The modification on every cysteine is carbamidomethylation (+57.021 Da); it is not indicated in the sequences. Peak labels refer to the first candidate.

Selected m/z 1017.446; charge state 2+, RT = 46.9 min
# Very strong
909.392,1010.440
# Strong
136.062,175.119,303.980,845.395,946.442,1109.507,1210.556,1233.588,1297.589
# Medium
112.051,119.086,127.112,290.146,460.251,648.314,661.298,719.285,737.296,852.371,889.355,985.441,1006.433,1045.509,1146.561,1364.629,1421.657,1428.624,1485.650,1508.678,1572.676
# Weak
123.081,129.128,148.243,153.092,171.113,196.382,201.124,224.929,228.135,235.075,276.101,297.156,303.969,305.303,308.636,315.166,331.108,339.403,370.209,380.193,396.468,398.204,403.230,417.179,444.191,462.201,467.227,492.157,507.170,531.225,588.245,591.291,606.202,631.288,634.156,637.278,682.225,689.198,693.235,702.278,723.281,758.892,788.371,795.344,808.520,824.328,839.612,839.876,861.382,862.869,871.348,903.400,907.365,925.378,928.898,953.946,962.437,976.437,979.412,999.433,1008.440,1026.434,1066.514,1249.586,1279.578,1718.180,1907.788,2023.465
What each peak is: 175.119 = y1, 290.146 = y2, 403.230 = y3, 460.251 = y4, 591.291 = y5, 648.314 = y6, 795.344 = y7, 852.371 = y8, 909.392 = y9, 1010.440 = y10, 1109.507 = y11, 1210.556 = y12, 1297.589 = y13, 1428.624 = y14, 1485.650 = y15, 1572.676 = y16, 171.113 = b2, 228.135 = b3, 315.166 = b4, 462.201 = b5, 737.296 = b8, 824.328 = b9, 925.378 = b10, 631.288 = y6-NH3, 788.371 = y8-CH4SO, 845.395 = y9-CH4SO, 946.442 = y10-CH4SO, 1045.509 = y11-CH4SO, 1146.561 = y12-CH4SO, 1233.588 = y13-CH4SO, 1279.578 = y13-H2O, 1364.629 = y14-CH4SO, 1421.657 = y15-CH4SO, 1508.678 = y16-CH4SO, 297.156 = b4-H2O, 398.204 = b5-CH4SO, 444.191 = b5-H2O, 531.225 = b6-H2O, 588.245 = b7-H2O, 719.285 = b8-H2O, 861.382 = b10-CH4SO, 907.365 = b10-H2O, 1006.433 = b11-H2O, 985.441 = parent-CH4SO++, 1008.440 = parent-H2O++, 201.124 = internal TV, 235.075 = internal SM[Oxidation], 276.101 = internal SGM, 417.179 = internal MGLD
Potential peptides:
1. LGGSM[Oxidation]SGMSTVTGGM[Oxidation]GMGLDR (confidence 99%)
PTMs: oxidation on M5 and oxidation on M15
Molecular formula: C78H136N24O31S4
Share of listed intensity explained: 74%
Bonds covered: 19 of 20
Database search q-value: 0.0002
Species: Mus musculus
Residues the ladder does not order: L1-G2

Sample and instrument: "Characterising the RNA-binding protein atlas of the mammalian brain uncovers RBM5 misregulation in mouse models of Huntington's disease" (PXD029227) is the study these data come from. organism=Mus musculus. Sample conditions: material: brain hemisphere dissociated cells; genotype: wild type (R6/2 littermate); treatment: UV cross-linked (254 nm); extract: oligo(dT) pull-down of RNA-bound peptides; method: Q Exactive HF, C18 nanoLC, DDA. The digesting enzyme was trypsin. For these spectra the fragmentation method was HCD.